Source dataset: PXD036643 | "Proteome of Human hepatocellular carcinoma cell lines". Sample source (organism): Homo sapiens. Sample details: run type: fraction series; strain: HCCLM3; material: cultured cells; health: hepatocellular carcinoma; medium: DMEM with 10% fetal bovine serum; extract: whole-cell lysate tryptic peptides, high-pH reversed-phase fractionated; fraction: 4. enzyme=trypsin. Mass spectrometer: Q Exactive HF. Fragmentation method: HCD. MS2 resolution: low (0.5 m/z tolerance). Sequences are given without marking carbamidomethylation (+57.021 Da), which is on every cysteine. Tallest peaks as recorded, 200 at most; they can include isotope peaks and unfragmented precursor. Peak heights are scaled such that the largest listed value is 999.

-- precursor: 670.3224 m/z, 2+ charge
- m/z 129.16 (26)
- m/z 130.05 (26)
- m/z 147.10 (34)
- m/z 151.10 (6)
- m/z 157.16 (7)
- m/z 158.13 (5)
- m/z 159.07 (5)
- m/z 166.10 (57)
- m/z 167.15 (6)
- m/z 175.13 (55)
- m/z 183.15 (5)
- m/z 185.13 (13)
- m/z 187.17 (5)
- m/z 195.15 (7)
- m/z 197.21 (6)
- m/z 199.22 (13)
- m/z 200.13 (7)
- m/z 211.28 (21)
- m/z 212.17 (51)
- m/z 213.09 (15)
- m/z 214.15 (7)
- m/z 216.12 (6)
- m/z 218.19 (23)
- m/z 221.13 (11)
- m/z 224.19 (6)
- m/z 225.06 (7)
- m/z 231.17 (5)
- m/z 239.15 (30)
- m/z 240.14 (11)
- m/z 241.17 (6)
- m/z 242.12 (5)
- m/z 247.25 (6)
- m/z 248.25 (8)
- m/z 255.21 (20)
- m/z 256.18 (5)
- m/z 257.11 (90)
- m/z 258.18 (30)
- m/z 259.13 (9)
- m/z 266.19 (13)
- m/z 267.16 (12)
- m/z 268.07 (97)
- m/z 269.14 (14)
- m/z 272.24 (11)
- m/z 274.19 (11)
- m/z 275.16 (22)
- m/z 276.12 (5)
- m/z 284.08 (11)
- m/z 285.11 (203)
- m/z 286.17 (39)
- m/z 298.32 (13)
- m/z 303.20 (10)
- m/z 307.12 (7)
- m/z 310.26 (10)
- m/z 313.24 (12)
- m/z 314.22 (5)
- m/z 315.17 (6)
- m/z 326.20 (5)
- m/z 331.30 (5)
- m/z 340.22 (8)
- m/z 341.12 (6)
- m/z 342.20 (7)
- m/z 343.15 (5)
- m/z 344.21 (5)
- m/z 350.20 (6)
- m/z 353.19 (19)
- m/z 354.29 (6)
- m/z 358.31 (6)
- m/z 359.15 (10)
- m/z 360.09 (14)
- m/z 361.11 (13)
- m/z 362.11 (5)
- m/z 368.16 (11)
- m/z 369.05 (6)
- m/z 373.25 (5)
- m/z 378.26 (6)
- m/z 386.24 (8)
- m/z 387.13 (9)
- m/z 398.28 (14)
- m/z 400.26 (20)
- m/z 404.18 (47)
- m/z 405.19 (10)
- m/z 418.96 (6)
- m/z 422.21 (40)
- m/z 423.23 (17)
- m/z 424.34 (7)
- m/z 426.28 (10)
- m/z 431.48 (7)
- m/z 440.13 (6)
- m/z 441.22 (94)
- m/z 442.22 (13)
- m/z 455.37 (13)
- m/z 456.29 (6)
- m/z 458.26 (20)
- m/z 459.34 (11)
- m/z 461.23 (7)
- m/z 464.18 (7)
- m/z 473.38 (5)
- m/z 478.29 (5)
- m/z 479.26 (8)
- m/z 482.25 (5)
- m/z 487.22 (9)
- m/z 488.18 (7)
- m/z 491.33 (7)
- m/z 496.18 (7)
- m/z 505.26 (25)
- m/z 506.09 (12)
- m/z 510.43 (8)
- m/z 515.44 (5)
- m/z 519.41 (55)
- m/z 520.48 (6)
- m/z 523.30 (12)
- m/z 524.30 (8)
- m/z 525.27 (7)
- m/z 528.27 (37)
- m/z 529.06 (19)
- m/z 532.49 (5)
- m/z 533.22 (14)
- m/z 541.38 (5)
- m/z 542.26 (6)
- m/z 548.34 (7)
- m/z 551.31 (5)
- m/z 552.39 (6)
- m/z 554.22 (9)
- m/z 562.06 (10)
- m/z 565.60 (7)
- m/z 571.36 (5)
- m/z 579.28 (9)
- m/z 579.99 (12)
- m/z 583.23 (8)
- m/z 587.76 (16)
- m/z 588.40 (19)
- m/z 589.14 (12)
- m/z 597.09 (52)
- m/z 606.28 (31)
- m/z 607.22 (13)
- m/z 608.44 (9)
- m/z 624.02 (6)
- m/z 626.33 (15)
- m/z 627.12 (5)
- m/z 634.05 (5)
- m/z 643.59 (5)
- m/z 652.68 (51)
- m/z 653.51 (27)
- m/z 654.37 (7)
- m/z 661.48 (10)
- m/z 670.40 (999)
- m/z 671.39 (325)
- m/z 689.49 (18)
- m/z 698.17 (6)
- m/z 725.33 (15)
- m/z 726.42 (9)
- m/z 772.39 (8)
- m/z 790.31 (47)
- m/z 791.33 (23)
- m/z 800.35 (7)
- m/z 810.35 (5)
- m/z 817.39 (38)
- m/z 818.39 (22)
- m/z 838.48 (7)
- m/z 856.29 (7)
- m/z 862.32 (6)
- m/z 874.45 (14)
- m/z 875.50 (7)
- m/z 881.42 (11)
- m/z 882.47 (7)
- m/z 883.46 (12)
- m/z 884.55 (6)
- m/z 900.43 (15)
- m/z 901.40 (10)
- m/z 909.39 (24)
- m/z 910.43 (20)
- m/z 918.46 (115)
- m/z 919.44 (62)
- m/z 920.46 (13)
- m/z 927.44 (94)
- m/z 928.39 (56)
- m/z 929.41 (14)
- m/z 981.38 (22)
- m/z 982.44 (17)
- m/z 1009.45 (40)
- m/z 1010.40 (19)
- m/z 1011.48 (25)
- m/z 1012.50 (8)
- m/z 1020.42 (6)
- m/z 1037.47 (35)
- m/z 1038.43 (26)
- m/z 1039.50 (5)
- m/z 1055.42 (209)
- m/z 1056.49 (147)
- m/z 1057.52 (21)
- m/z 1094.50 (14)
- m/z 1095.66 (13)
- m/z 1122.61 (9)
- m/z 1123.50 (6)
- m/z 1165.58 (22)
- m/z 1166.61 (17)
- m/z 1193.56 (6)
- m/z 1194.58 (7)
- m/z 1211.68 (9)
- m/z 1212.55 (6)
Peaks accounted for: 129.16 y1-H2O, 130.05 y1-NH3, 147.10 y1, 218.19 y2, 257.11 a2, 285.11 b2, 331.30 y3, 404.18 b3-H2O, 405.19 b3-H2O isotope, 422.21 b3, 482.25 y4, 505.26 b4-H2O, 523.30 b4, 528.27 y9 2+, 817.39 y7, 818.39 y7 isotope, 900.43 y8-H2O, 901.40 y8-H2O isotope, 918.46 y8, 919.44 y8 isotope, 1009.45 b8, 1010.40 b8 isotope, 1055.42 y9, 1056.49 y9 isotope, 1122.61 b9, 1123.50 b9 isotope, 1165.58 a10, 1193.56 b10
Top candidate: FHHTFSTEIAK + a sodium ion in place of a proton (+21.982 Da) (site open)
Confidence: 90%
Protein match: Protein disulfide-isomerase A4 (PDIA4, P13667); Protein positions: 336-346; Organism: Homo sapiens